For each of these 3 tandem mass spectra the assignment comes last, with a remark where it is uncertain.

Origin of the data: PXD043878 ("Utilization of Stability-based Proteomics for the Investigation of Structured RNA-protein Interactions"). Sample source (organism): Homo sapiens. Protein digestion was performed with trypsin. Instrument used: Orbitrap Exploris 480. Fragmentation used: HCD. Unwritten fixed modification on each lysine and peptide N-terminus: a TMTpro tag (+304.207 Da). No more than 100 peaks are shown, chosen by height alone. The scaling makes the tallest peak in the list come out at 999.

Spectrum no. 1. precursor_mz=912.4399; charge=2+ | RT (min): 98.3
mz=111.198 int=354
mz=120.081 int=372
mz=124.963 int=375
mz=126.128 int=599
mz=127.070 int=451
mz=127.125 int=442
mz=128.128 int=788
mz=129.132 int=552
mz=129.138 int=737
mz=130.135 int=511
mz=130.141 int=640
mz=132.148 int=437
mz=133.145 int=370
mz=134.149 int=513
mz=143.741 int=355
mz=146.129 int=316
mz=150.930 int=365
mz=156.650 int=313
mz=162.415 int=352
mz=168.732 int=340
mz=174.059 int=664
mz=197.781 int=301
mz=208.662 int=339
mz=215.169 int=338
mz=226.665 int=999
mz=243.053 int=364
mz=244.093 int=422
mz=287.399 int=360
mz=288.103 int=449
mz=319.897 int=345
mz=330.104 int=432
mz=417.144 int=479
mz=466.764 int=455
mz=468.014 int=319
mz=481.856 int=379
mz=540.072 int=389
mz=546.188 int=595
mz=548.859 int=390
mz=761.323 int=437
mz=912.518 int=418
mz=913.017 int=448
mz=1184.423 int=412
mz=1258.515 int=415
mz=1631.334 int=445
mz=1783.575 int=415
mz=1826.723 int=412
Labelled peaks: no assignments
Best candidate: no peptide assigned

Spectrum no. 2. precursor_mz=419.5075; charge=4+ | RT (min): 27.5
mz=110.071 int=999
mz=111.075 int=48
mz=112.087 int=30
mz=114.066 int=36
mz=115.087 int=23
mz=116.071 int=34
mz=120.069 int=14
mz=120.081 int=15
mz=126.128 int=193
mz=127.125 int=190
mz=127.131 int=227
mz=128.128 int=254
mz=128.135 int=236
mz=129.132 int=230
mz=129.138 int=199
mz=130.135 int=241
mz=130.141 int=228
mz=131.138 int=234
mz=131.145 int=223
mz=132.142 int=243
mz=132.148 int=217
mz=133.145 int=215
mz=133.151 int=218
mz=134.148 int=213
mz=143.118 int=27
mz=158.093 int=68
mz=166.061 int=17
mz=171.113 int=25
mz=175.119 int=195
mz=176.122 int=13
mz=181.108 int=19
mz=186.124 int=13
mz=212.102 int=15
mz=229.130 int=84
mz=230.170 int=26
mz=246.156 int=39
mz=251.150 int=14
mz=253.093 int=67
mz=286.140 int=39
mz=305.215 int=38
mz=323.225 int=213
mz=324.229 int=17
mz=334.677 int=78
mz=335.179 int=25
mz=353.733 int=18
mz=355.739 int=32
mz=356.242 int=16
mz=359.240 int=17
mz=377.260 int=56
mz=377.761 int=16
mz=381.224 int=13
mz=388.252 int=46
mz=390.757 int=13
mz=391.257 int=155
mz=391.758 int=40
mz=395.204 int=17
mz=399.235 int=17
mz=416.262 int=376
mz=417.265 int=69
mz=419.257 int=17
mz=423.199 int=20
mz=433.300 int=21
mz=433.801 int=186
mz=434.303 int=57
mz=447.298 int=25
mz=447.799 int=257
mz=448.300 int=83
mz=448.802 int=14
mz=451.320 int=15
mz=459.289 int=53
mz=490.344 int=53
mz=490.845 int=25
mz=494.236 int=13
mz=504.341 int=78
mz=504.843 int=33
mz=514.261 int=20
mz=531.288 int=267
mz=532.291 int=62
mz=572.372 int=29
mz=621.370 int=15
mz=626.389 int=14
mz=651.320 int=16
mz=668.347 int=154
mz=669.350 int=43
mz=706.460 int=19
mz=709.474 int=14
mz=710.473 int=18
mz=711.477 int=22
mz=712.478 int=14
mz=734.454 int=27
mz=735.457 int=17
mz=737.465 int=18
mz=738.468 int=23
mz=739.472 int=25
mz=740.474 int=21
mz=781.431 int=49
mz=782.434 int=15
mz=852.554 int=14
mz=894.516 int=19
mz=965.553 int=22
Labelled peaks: no assignments
Best candidate: no peptide assigned

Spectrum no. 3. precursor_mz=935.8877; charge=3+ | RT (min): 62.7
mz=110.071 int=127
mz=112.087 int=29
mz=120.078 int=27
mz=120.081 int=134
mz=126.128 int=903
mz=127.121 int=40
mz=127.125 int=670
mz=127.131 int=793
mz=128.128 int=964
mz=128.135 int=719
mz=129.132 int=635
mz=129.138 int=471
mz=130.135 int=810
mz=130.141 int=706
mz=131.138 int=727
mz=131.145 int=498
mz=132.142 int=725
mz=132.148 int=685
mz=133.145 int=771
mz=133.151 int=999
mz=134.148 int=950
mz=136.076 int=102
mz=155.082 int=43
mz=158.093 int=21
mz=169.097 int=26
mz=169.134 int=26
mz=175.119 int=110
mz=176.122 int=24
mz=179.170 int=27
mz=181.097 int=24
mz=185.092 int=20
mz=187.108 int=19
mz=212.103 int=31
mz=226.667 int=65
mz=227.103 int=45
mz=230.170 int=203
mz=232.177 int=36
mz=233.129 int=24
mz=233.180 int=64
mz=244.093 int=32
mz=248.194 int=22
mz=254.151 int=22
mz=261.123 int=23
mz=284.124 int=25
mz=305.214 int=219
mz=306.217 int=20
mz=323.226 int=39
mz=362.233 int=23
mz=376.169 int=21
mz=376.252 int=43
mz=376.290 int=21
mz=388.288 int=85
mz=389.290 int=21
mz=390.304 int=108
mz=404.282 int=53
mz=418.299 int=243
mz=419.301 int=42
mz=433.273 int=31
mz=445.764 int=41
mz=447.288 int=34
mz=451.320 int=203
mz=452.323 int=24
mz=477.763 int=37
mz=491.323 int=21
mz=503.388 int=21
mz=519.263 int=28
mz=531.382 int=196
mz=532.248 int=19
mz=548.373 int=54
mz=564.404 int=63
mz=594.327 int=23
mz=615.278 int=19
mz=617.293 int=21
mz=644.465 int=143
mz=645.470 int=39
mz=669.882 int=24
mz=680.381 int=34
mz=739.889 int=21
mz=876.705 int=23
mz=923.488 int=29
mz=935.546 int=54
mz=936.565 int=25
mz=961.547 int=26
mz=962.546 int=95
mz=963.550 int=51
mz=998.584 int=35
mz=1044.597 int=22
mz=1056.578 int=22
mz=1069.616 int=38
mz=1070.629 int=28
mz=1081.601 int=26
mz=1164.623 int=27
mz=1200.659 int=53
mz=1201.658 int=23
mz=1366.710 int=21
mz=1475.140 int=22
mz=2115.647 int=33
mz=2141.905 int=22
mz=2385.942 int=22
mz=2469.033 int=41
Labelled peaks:
126.128: reporter ion
127.121: reporter ion
127.125: reporter ion
127.131: reporter ion
128.128: reporter ion
128.135: reporter ion
129.132: reporter ion
129.138: reporter ion
130.135: reporter ion
130.141: reporter ion
131.138: reporter ion
131.145: reporter ion
132.142: reporter ion
132.148: reporter ion
133.145: reporter ion
133.151: reporter ion
134.148: reporter ion
284.124: PGE internal
305.214: cleaved tag
306.217: cleaved tag M+1
390.304: a1
418.299: b1
419.301: b1 M+1
451.320: y1
452.323: y1 M+1
503.388: a2
531.382: b2
564.404: y2
644.465: b3
645.470: b3 M+1
962.546: y6
963.550: y6 M+1
998.584: PPEKEL internal
1081.601: y14^2
1164.623: y8
Best candidate: IILPPEKELAMPGEDLK
How sure: 0.80